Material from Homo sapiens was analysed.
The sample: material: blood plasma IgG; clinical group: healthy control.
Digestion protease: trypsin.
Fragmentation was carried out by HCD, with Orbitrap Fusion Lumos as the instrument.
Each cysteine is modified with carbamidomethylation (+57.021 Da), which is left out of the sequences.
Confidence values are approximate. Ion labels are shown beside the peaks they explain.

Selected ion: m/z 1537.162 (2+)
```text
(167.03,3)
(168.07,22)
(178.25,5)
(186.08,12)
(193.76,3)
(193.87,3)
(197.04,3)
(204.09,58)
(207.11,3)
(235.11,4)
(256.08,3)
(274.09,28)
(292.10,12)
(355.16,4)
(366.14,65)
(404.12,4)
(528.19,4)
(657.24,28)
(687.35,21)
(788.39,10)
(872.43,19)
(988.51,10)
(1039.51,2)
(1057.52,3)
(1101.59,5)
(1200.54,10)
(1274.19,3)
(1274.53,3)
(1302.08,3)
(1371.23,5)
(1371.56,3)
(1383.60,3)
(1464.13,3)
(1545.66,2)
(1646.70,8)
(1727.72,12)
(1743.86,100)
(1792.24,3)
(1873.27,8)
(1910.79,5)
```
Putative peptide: not identified
Precursor neutral mass: 3072.309 Da